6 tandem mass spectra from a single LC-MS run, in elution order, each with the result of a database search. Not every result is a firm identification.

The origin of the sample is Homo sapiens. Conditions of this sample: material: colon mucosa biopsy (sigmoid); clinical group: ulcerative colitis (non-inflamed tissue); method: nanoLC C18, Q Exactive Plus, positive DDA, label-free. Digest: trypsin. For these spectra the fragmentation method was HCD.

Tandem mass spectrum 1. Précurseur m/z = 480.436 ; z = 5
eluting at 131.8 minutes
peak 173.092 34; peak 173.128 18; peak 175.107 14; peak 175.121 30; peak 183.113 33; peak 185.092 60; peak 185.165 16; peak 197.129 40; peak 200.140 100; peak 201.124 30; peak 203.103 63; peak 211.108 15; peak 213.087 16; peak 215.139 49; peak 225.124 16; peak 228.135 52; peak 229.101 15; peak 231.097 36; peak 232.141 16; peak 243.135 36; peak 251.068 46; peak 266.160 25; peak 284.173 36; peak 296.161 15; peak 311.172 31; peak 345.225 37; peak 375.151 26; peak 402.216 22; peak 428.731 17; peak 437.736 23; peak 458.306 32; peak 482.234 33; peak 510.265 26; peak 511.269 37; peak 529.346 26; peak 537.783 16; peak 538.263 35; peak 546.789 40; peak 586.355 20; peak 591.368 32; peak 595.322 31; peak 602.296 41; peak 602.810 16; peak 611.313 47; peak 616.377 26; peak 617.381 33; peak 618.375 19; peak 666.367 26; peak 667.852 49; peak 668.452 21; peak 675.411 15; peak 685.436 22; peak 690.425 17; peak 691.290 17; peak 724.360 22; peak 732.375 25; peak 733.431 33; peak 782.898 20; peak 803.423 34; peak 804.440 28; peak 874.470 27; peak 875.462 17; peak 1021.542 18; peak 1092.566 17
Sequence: NLTASDMTTELEAFAHRPEHK
ID confidence: 99%
Assignments:
peak 173.092 34 <none>; peak 173.128 18 <none>; peak 175.107 14 <none>; peak 175.121 30 <none>; peak 183.113 33 <none>; peak 185.092 60 <none>; peak 185.165 16 <none>; peak 197.129 40 <none>; peak 200.140 100 <a2>; peak 201.124 30 <none>; peak 203.103 63 <none>; peak 211.108 15 <b2-NH3>; peak 213.087 16 <none>; peak 215.139 49 <none>; peak 225.124 16 <none>; peak 228.135 52 <b2>; peak 229.101 15 <none>; peak 231.097 36 <none>; peak 232.141 16 <none>; peak 243.135 36 <none>; peak 251.068 46 <none>; peak 266.160 25 <y2-H2O>; peak 284.173 36 <y2>; peak 296.161 15 <none>; peak 311.172 31 <b3-H2O>; peak 345.225 37 <none>; peak 375.151 26 <int(TASD)>; peak 402.216 22 <y6++>; peak 428.731 17 <y7-H2O++>; peak 437.736 23 <y7++>; peak 458.306 32 <none>; peak 482.234 33 <none>; peak 510.265 26 <y4>; peak 511.269 37 <y8++>; peak 529.346 26 <none>; peak 537.783 16 <y9-H2O++>; peak 538.263 35 <none>; peak 546.789 40 <y9++>; peak 586.355 20 <none>; peak 591.368 32 <none>; peak 595.322 31 <none>; peak 602.296 41 <y10-H2O++>; peak 602.810 16 <none>; peak 611.313 47 <y10++>; peak 616.377 26 <none>; peak 617.381 33 <none>; peak 618.375 19 <none>; peak 666.367 26 <y5>; peak 667.852 49 <y11++>; peak 668.452 21 <none>; peak 675.411 15 <none>; peak 685.436 22 <none>; peak 690.425 17 <none>; peak 691.290 17 <none>; peak 724.360 22 <none>; peak 732.375 25 <y12++>; peak 733.431 33 <none>; peak 782.898 20 <y13++>; peak 803.423 34 <y6>; peak 804.440 28 <none>; peak 874.470 27 <y7>; peak 875.462 17 <none>; peak 1021.542 18 <y8>; peak 1092.566 17 <y9>

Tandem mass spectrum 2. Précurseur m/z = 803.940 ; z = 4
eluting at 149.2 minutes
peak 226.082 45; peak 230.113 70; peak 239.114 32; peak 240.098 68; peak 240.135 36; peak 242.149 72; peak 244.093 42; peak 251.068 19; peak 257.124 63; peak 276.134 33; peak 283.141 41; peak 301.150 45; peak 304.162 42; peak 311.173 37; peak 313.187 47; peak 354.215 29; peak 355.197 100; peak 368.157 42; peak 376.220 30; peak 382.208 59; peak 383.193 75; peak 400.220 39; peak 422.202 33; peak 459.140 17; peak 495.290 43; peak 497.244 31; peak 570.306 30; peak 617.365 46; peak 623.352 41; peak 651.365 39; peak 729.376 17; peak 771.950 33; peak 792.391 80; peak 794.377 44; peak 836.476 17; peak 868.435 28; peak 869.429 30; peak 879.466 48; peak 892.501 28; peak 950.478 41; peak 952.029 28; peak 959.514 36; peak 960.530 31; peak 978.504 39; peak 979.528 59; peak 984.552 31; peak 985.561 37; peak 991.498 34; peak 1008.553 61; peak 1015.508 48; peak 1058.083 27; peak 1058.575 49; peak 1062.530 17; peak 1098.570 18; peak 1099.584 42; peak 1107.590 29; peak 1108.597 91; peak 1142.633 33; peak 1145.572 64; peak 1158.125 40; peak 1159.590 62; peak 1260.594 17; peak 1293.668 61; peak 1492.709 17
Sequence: QTAVLQQQVTVNTEELKGTEVQLTELRR at M+1
ID confidence: 90%
Assignments:
peak 226.082 45 <none>; peak 230.113 70 <b2>; peak 239.114 32 <none>; peak 240.098 68 <none>; peak 240.135 36 <none>; peak 242.149 72 <none>; peak 244.093 42 <none>; peak 251.068 19 <none>; peak 257.124 63 <none>; peak 276.134 33 <none>; peak 283.141 41 <b3-H2O>; peak 301.150 45 <b3>; peak 304.162 42 <none>; peak 311.173 37 <none>; peak 313.187 47 <none>; peak 354.215 29 <none>; peak 355.197 100 <none>; peak 368.157 42 <none>; peak 376.220 30 <none>; peak 382.208 59 <b4-H2O>; peak 383.193 75 <b4-NH3>; peak 400.220 39 <b4>; peak 422.202 33 <none>; peak 459.140 17 <none>; peak 495.290 43 <b5-H2O>; peak 497.244 31 <none>; peak 570.306 30 <none>; peak 617.365 46 <none>; peak 623.352 41 <b6-H2O>; peak 651.365 39 <y11++>; peak 729.376 17 <none>; peak 771.950 33 <y13++>; peak 792.391 80 <none>; peak 794.377 44 <none>; peak 836.476 17 <y14++>; peak 868.435 28 <none>; peak 869.429 30 <none>; peak 879.466 48 <b8-H2O>; peak 892.501 28 <none>; peak 950.478 41 <none>; peak 952.029 28 <none>; peak 959.514 36 <none>; peak 960.530 31 <none>; peak 978.504 39 <none>; peak 979.528 59 <b9-NH3>; peak 984.552 31 <none>; peak 985.561 37 <none>; peak 991.498 34 <none>; peak 1008.553 61 <y17++>; peak 1015.508 48 <none>; peak 1058.083 27 <y18++>; peak 1058.575 49 <none>; peak 1062.530 17 <none>; peak 1098.570 18 <none>; peak 1099.584 42 <b20++>; peak 1107.590 29 <none>; peak 1108.597 91 <y19++>; peak 1142.633 33 <none>; peak 1145.572 64 <none>; peak 1158.125 40 <y20++>; peak 1159.590 62 <none>; peak 1260.594 17 <none>; peak 1293.668 61 <b12-NH3>; peak 1492.709 17 <none>

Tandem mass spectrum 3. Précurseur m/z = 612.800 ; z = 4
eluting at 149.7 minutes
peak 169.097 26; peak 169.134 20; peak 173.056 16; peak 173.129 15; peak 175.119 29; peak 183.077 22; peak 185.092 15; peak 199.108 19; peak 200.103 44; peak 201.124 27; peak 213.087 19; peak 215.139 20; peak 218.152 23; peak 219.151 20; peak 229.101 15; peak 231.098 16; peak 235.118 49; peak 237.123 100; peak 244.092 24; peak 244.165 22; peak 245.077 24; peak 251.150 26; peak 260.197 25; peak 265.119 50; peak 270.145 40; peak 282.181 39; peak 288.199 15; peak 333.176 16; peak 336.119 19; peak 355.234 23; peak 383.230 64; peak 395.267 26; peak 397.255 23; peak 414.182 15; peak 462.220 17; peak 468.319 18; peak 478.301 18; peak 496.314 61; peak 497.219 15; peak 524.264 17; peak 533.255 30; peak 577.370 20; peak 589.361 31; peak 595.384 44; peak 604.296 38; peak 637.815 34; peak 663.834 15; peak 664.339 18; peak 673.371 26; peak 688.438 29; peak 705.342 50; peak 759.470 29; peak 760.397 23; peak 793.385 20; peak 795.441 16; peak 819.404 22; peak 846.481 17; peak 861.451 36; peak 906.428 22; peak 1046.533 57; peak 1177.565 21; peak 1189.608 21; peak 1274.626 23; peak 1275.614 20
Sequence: TPALIVYGDQ(+0.98)DPMGQTSFEHLK
ID confidence: 80%
Could also be: TPALIVYGDQDPMGQTSFEHLK at M+1 (15%)
The 1 Da shift has two readings: isotope or deamidation.
Assignments (best match):
peak 169.097 26 <none>; peak 169.134 20 <none>; peak 173.056 16 <none>; peak 173.129 15 <none>; peak 175.119 29 <none>; peak 183.077 22 <none>; peak 185.092 15 <none>; peak 199.108 19 <b2>; peak 200.103 44 <none>; peak 201.124 27 <none>; peak 213.087 19 <none>; peak 215.139 20 <none>; peak 218.152 23 <none>; peak 219.151 20 <none>; peak 229.101 15 <none>; peak 231.098 16 <none>; peak 235.118 49 <none>; peak 237.123 100 <none>; peak 244.092 24 <none>; peak 244.165 22 <none>; peak 245.077 24 <none>; peak 251.150 26 <none>; peak 260.197 25 <y2>; peak 265.119 50 <none>; peak 270.145 40 <b3>; peak 282.181 39 <int(PAL)>; peak 288.199 15 <none>; peak 333.176 16 <none>; peak 336.119 19 <int(YGD)>; peak 355.234 23 <a4>; peak 383.230 64 <b4>; peak 395.267 26 <int(PALI)>; peak 397.255 23 <y3>; peak 414.182 15 <int(PMGQ)>; peak 462.220 17 <none>; peak 468.319 18 <a5>; peak 478.301 18 <b5-H2O>; peak 496.314 61 <b5>; peak 497.219 15 <none>; peak 524.264 17 <none>; peak 533.255 30 <none>; peak 577.370 20 <b6-H2O>; peak 589.361 31 <none>; peak 595.384 44 <b6>; peak 604.296 38 <none>; peak 637.815 34 <y11++>; peak 663.834 15 <none>; peak 664.339 18 <none>; peak 673.371 26 <y5>; peak 688.438 29 <none>; peak 705.342 50 <none>; peak 759.470 29 <none>; peak 760.397 23 <y6>; peak 793.385 20 <none>; peak 795.441 16 <none>; peak 819.404 22 <none>; peak 846.481 17 <none>; peak 861.451 36 <y7>; peak 906.428 22 <none>; peak 1046.533 57 <y9>; peak 1177.565 21 <y10>; peak 1189.608 21 <none>; peak 1274.626 23 <y11>; peak 1275.614 20 <none>

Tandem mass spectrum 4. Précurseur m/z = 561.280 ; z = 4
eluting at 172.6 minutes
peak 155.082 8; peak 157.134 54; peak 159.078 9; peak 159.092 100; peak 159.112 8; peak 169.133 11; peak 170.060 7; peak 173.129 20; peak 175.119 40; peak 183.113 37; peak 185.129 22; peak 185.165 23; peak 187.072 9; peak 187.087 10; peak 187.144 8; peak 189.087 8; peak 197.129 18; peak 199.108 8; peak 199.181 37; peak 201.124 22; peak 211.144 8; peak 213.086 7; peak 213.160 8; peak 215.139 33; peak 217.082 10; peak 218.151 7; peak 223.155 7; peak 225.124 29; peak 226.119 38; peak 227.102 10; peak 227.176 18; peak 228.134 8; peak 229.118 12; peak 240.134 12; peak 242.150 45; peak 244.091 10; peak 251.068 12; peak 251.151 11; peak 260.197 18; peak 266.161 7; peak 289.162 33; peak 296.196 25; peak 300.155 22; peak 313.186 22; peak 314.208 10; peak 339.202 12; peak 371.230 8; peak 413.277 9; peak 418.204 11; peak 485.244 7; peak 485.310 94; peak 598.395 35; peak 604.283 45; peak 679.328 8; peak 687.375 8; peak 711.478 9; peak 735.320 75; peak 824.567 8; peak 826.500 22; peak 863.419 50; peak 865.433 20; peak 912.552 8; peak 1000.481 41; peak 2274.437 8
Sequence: LQALDTGWNELHKMWENR at M+1
ID confidence: 90%
Assignments:
peak 155.082 8 <none>; peak 157.134 54 <none>; peak 159.078 9 <none>; peak 159.092 100 <imm W>; peak 159.112 8 <none>; peak 169.133 11 <none>; peak 170.060 7 <none>; peak 173.129 20 <none>; peak 175.119 40 <y1>; peak 183.113 37 <none>; peak 185.129 22 <none>; peak 185.165 23 <none>; peak 187.072 9 <none>; peak 187.087 10 <none>; peak 187.144 8 <none>; peak 189.087 8 <none>; peak 197.129 18 <none>; peak 199.108 8 <none>; peak 199.181 37 <none>; peak 201.124 22 <none>; peak 211.144 8 <none>; peak 213.086 7 <none>; peak 213.160 8 <none>; peak 215.139 33 <none>; peak 217.082 10 <none>; peak 218.151 7 <none>; peak 223.155 7 <none>; peak 225.124 29 <b2-NH3>; peak 226.119 38 <none>; peak 227.102 10 <none>; peak 227.176 18 <none>; peak 228.134 8 <none>; peak 229.118 12 <none>; peak 240.134 12 <none>; peak 242.150 45 <b2>; peak 244.091 10 <none>; peak 251.068 12 <none>; peak 251.151 11 <none>; peak 260.197 18 <none>; peak 266.161 7 <none>; peak 289.162 33 <y2>; peak 296.196 25 <none>; peak 300.155 22 <int(ALD)>; peak 313.186 22 <b3>; peak 314.208 10 <none>; peak 339.202 12 <none>; peak 371.230 8 <none>; peak 413.277 9 <none>; peak 418.204 11 <y3>; peak 485.244 7 <none>; peak 485.310 94 <none>; peak 598.395 35 <none>; peak 604.283 45 <y4>; peak 679.328 8 <none>; peak 687.375 8 <none>; peak 711.478 9 <none>; peak 735.320 75 <y5>; peak 824.567 8 <none>; peak 826.500 22 <none>; peak 863.419 50 <y6>; peak 865.433 20 <none>; peak 912.552 8 <none>; peak 1000.481 41 <y7>; peak 2274.437 8 <none>

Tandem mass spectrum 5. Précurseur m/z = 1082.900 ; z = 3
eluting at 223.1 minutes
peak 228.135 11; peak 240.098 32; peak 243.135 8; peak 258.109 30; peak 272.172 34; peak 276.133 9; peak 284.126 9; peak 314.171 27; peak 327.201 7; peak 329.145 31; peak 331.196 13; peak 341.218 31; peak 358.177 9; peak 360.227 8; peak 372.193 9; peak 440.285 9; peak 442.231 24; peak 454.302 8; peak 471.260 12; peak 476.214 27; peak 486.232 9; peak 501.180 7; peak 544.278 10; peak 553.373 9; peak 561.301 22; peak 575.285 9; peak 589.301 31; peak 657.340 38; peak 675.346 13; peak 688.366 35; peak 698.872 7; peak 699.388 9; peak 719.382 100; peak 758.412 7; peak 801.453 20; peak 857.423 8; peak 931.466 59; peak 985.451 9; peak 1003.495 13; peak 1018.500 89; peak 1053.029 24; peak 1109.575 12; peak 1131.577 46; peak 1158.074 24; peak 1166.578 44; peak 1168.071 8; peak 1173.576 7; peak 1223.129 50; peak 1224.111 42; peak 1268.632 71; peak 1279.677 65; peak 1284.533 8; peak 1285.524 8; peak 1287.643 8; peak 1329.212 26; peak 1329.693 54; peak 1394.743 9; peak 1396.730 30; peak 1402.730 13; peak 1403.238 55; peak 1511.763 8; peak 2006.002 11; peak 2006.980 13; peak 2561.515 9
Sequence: LAEQFVLLNLVYETTDKHLSPDGQYVPR at M+1
ID confidence: 90%
Assignments:
peak 228.135 11 <int(LN)>; peak 240.098 32 <int(EQ-H2O)>; peak 243.135 8 <none>; peak 258.109 30 <int(EQ)>; peak 272.172 34 <y2>; peak 276.133 9 <int(QF)>; peak 284.126 9 <none>; peak 314.171 27 <b3>; peak 327.201 7 <int(NLV)>; peak 329.145 31 <int(AEQ)>; peak 331.196 13 <none>; peak 341.218 31 <int(LLN)>; peak 358.177 9 <none>; peak 360.227 8 <int(FVL)>; peak 372.193 9 <none>; peak 440.285 9 <int(VLLN)>; peak 442.231 24 <b4>; peak 454.302 8 <int(LLNL)>; peak 471.260 12 <none>; peak 476.214 27 <int(AEQF)>; peak 486.232 9 <none>; peak 501.180 7 <none>; peak 544.278 10 <none>; peak 553.373 9 <none>; peak 561.301 22 <a5>; peak 575.285 9 <none>; peak 589.301 31 <b5>; peak 657.340 38 <none>; peak 675.346 13 <none>; peak 688.366 35 <b6>; peak 698.872 7 <y12++>; peak 699.388 9 <none>; peak 719.382 100 <y6>; peak 758.412 7 <none>; peak 801.453 20 <b7>; peak 857.423 8 <y15++>; peak 931.466 59 <y8>; peak 985.451 9 <none>; peak 1003.495 13 <y17++>; peak 1018.500 89 <y9>; peak 1053.029 24 <y18++>; peak 1109.575 12 <y19++>; peak 1131.577 46 <y10>; peak 1158.074 24 <y20-NH3++>; peak 1166.578 44 <y20++>; peak 1168.071 8 <none>; peak 1173.576 7 <none>; peak 1223.129 50 <y21++>; peak 1224.111 42 <none>; peak 1268.632 71 <y11>; peak 1279.677 65 <y22++>; peak 1284.533 8 <none>; peak 1285.524 8 <none>; peak 1287.643 8 <none>; peak 1329.212 26 <y23++>; peak 1329.693 54 <none>; peak 1394.743 9 <none>; peak 1396.730 30 <y12>; peak 1402.730 13 <y24++>; peak 1403.238 55 <y24++ iso1>; peak 1511.763 8 <y13>; peak 2006.002 11 <none>; peak 2006.980 13 <none>; peak 2561.515 9 <none>

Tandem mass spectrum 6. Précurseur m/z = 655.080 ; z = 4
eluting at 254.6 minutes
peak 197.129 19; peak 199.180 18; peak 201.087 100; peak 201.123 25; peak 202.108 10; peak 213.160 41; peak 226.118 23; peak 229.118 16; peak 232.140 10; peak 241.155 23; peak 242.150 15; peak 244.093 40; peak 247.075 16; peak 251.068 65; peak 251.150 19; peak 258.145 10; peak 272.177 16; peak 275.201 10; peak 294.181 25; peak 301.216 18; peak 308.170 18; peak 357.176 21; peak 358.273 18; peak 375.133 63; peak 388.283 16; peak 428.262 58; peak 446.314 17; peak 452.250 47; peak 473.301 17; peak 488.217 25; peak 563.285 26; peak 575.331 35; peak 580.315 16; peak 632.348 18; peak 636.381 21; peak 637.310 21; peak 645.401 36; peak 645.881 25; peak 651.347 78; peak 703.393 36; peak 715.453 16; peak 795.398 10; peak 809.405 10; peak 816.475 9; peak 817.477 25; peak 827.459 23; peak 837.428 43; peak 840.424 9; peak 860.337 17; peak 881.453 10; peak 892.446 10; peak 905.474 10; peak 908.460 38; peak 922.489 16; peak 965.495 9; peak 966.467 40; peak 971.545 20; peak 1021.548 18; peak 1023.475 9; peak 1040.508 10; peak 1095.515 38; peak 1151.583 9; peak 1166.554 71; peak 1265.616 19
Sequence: AEMDQILHGLDKVAEEWAQGTFK at M+1
ID confidence: 90%
Assignments:
peak 197.129 19 <none>; peak 199.180 18 <none>; peak 201.087 100 <b2>; peak 201.123 25 <none>; peak 202.108 10 <none>; peak 213.160 41 <none>; peak 226.118 23 <none>; peak 229.118 16 <none>; peak 232.140 10 <none>; peak 241.155 23 <none>; peak 242.150 15 <none>; peak 244.093 40 <none>; peak 247.075 16 <none>; peak 251.068 65 <none>; peak 251.150 19 <none>; peak 258.145 10 <none>; peak 272.177 16 <none>; peak 275.201 10 <none>; peak 294.181 25 <y2>; peak 301.216 18 <none>; peak 308.170 18 <int(LHG)>; peak 357.176 21 <int(DQI)>; peak 358.273 18 <none>; peak 375.133 63 <int(MDQ)>; peak 388.283 16 <none>; peak 428.262 58 <none>; peak 446.314 17 <none>; peak 452.250 47 <y4>; peak 473.301 17 <none>; peak 488.217 25 <int(MDQI)>; peak 563.285 26 <y5-NH3>; peak 575.331 35 <none>; peak 580.315 16 <y5>; peak 632.348 18 <none>; peak 636.381 21 <none>; peak 637.310 21 <none>; peak 645.401 36 <none>; peak 645.881 25 <none>; peak 651.347 78 <y6>; peak 703.393 36 <none>; peak 715.453 16 <none>; peak 795.398 10 <none>; peak 809.405 10 <none>; peak 816.475 9 <none>; peak 817.477 25 <none>; peak 827.459 23 <none>; peak 837.428 43 <y7>; peak 840.424 9 <none>; peak 860.337 17 <none>; peak 881.453 10 <none>; peak 892.446 10 <none>; peak 905.474 10 <none>; peak 908.460 38 <y16++>; peak 922.489 16 <none>; peak 965.495 9 <none>; peak 966.467 40 <y8>; peak 971.545 20 <none>; peak 1021.548 18 <y18++>; peak 1023.475 9 <none>; peak 1040.508 10 <none>; peak 1095.515 38 <y9>; peak 1151.583 9 <none>; peak 1166.554 71 <y10>; peak 1265.616 19 <y11>